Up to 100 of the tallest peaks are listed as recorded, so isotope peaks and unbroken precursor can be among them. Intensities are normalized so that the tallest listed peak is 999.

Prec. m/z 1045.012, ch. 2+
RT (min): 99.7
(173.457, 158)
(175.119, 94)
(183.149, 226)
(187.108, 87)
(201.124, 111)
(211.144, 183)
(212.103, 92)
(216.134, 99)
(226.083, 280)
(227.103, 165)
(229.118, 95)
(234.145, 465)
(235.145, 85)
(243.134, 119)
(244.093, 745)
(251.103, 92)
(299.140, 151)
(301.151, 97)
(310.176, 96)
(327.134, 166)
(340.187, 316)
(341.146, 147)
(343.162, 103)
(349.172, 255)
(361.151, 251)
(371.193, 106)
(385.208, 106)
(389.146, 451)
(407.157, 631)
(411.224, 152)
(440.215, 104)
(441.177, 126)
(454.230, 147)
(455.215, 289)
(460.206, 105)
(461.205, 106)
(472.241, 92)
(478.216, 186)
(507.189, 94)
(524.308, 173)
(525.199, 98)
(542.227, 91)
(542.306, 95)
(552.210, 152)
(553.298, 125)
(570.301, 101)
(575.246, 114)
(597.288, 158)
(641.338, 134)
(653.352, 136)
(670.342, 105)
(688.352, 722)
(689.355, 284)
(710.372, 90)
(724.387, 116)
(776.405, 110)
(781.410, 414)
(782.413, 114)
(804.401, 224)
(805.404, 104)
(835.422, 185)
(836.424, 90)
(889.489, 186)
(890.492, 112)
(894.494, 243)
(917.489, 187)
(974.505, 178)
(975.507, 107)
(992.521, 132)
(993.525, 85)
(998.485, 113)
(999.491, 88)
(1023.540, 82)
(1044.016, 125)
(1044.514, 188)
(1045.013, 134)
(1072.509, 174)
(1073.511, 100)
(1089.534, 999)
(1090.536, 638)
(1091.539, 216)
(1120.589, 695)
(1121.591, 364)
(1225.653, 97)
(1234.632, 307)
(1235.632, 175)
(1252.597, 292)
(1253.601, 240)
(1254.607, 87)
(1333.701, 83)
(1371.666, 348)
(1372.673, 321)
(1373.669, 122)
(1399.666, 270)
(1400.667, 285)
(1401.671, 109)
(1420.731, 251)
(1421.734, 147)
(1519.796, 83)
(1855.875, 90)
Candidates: {"ENYYVSVNPEIGAELTYK": 0.99}
Matched intensity: 37%
Cleavages seen: 15 of 17
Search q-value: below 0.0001
Protein match: Autotransporter beta-domain protein (HMPREF0397_1283, D5RDJ8)
Residues: 2259-2276
Species: Fusobacterium nucleatum
Precursor neutral mass: 2088.009 Da
Residues whose order the peaks leave open: E1-N2, Y17-K18
Matched peaks:
310.176 → y2
411.224 → y3
524.308 → y4
653.352 → y5
724.387 → y6
781.410 → y7
894.494 → y8
1023.540 → y9
1120.589 → y10
1234.632 → y11
1333.701 → y12
1420.731 → y13
1519.796 → y14
244.093 → b2
407.157 → b3
226.083 → b2-H2O
389.146 → b3-H2O
552.210 → b4-H2O
1045.013 → p 2+
301.151 → internal SVN
340.187 → internal PEI
341.146 → internal NPE
371.193 → internal EIGA
440.215 → internal VNPE
441.177 → internal NYY
454.230 → internal NPEI
597.288 → internal PEIGAE
782.413 → y7 isotope
1121.591 → y10 isotope
1235.632 → y11 isotope
1421.734 → y13 isotope

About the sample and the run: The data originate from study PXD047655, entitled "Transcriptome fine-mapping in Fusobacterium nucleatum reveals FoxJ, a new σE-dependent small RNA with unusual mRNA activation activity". Species of origin: Fusobacterium nucleatum subsp. nucleatum ATCC 23726. Experimental condition: strain: ATCC 23726; material: cells; genome: NZ_CP028109.1. Proteins were proteolysed with trypsin. MS instrument: Orbitrap Fusion | fragmentation: HCD.